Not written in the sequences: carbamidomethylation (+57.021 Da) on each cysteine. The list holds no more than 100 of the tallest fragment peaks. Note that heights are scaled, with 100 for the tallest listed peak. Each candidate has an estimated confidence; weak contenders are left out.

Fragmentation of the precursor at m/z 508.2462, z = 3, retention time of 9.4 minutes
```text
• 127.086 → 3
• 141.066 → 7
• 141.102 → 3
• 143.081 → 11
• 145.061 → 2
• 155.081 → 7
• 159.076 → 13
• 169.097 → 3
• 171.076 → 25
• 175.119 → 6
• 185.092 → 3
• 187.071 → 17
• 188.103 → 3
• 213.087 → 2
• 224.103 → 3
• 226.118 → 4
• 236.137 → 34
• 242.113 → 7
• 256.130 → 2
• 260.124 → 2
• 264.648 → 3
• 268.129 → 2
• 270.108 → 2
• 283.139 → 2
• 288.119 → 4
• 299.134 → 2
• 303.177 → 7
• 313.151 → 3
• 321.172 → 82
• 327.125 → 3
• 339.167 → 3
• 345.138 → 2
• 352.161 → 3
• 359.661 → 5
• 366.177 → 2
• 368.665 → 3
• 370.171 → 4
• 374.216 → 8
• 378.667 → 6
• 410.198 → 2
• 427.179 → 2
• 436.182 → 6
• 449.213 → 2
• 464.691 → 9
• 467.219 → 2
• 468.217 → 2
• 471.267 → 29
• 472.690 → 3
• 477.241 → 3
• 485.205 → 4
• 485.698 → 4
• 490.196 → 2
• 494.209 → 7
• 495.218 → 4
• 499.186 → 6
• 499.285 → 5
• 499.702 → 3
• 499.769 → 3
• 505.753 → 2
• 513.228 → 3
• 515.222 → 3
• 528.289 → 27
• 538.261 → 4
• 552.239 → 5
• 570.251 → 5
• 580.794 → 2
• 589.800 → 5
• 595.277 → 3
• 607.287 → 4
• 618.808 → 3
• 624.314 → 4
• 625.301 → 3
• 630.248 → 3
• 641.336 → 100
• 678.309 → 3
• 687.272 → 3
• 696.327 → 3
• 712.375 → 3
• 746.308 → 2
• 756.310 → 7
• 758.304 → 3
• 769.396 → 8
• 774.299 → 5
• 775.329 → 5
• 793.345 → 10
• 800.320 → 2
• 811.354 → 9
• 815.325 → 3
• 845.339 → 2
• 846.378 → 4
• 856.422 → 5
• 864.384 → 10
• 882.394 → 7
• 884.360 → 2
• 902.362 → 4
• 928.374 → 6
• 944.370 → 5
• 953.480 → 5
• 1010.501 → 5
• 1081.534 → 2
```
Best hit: GETGPAGPSGAP[Oxidation]GPAGAR
Estimated confidence: 0.90
Other candidates: none close
From protein: Collagen alpha-1(III) chain (Col3a1, P13941) | Measured neutral mass: 1521.717 Da
Peak assignments:
y1: 175.119
y3: 303.177
y4: 374.216
y5: 471.267
y5++: 236.137
y6: 528.289
y6++: 264.648
y7: 641.336
y7++: 321.172
y8: 712.375
y9: 769.396
y10: 856.422
y11: 953.480
y11++: 477.241
y12: 1010.501
y12++: 505.753
y13: 1081.534
y14++: 589.800
b2: 187.071
b3: 288.119
b4: 345.138
b6: 513.228
b7: 570.251
b10: 811.354
b11: 882.394
y7-NH3: 624.314
y14-H2O++: 580.794
b3-H2O: 270.108
b6-H2O: 495.218
b7-H2O: 552.239
b10-H2O: 793.345
b11-H2O: 864.384
a2: 159.076
a3: 260.124
GP-CO internal: 127.086
PA-CO internal: 141.102
P[Oxidation]G-CO internal: 143.081
SG internal: 145.061
GP internal: 155.081
PA internal: 169.097
P[Oxidation]G internal: 171.076
PS internal: 185.092
GPS-H2O internal: 224.103
GPA internal: 226.118
GPS internal: 242.113
TGP internal: 256.130
P[Oxidation]GP internal: 268.129
GPAG internal: 283.139
GPSG internal: 299.134
AGPS internal: 313.151
AP[Oxidation]GP internal: 339.167

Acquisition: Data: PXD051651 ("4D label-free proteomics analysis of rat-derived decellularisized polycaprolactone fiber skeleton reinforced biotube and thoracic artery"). Organism of origin: Rattus norvegicus. Sample conditions: material: decellularized polycaprolactone fiber reinforced biotube. Proteins were digested with trypsin. Fragmentation was carried out by HCD, with Orbitrap Fusion as the instrument.